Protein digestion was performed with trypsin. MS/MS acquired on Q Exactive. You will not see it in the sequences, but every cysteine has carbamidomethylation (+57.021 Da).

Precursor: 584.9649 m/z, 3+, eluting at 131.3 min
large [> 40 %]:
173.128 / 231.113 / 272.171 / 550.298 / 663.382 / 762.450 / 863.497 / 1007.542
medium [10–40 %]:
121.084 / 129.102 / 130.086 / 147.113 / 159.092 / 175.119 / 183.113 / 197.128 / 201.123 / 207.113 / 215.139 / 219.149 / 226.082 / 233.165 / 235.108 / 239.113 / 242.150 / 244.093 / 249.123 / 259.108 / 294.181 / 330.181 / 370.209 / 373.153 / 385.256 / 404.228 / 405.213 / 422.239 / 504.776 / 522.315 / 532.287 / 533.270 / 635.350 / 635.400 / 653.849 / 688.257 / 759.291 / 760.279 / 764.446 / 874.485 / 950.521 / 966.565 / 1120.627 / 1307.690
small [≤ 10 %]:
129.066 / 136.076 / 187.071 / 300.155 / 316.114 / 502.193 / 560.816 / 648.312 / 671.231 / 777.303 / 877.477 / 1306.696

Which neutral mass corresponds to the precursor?
1751.873 Da, where the mass equals 3 times (m/z − 1.00728).

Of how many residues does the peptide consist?
15 residues long.

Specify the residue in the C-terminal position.
K, that is, lysine.

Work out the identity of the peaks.
m/z 147.113: y_1
m/z 294.181: y_2
m/z 422.239: y_3
m/z 550.298: y_4
m/z 663.382: y_5
m/z 762.450: y_6
m/z 863.497: y_7
m/z 777.303: b_7
m/z 129.102: y_1-H2O
m/z 130.086: y_1-NH3
m/z 404.228: y_3-H2O
m/z 405.213: y_3-NH3
m/z 532.287: y_4-H2O
m/z 533.270: y_4-NH3
m/z 259.108: b_2-H2O
m/z 373.153: b_3-H2O
m/z 502.193: b_4-H2O
m/z 688.257: b_6-H2O
m/z 759.291: b_7-H2O
m/z 760.279: b_7-NH3
m/z 249.123: a_2
m/z 242.150: GAL internal
m/z 316.114: EEG internal
m/z 370.209: LQQ internal

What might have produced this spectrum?
EFNEEGALTVLQQFK
Conf.: 99%
Lower-ranked matches: n/a

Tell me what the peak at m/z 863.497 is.
The annotation at m/z 863.497 is y_7, which stands for the last 7 residues (TVLQQFK), charge 1+.

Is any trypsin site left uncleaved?
No site was missed.